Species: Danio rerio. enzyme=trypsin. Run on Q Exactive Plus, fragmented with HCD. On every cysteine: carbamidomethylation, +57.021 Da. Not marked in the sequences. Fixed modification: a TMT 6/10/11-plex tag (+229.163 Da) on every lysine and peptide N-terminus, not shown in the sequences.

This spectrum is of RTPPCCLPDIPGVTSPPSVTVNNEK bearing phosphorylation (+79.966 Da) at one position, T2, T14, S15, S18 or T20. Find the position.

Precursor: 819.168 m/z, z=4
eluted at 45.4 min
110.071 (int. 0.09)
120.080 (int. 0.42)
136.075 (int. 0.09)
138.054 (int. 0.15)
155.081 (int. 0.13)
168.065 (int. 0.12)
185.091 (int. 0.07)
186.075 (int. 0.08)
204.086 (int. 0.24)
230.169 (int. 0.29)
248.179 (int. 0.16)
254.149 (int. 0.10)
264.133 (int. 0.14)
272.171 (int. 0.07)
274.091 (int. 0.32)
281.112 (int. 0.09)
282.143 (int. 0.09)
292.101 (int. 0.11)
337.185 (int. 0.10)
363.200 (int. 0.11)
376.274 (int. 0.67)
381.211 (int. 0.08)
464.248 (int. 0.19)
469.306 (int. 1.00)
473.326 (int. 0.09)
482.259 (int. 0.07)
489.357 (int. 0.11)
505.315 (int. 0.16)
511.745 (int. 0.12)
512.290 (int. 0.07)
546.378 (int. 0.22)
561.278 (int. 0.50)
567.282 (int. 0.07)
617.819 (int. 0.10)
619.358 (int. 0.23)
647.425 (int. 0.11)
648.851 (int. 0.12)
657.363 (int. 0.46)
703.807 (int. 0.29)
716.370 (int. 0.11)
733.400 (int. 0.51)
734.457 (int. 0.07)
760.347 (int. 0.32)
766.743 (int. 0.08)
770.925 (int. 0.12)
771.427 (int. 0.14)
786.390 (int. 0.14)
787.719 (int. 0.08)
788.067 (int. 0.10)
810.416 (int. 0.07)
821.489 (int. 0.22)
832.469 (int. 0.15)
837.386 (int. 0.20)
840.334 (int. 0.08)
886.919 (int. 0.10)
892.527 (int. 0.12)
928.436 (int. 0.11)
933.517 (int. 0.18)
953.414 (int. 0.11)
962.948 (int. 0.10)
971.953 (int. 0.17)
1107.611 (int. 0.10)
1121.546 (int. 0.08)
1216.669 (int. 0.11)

The evidence from b9 2+ at 703.807, b10 2+ at 760.347 and b12 2+ at 837.386 fits T2 and not T14. The site that agrees with b9 2+ at 703.807, b10 2+ at 760.347 and b12 2+ at 837.386 is T2 and not S15. The evidence from y10 2+ at 657.363, b9 2+ at 703.807 and b10 2+ at 760.347 fits T2 and not S18. The modification is on T2: RT(ph)PPCCLPDIPGVTSPPSVTVNNEK.

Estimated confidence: 99%
Assignments:
m/z 469.306: b2-H3PO4
m/z 376.274: y1
m/z 733.400: y4
m/z 657.363: y10 2+
m/z 760.347: b10 2+
m/z 703.807: b9 2+
m/z 230.169: intact tag
m/z 619.358: y3
m/z 837.386: b12 2+
m/z 933.517: y6
m/z 971.953: b15-H2O 2+
m/z 505.315: y2
m/z 832.469: y5
m/z 264.133: internal-SPP-H2O
m/z 155.081: internal-PG
m/z 648.851: y10-NH3 2+
m/z 1216.669: y9
m/z 716.370: y4-NH3
m/z 928.436: b14-H2O 2+
m/z 254.149: internal-PGV
m/z 886.919: b13 2+
m/z 282.143: internal-SPP
m/z 381.211: internal-PPSV
m/z 482.259: internal-PPSVT
m/z 567.282: b2
m/z 185.091: internal-SP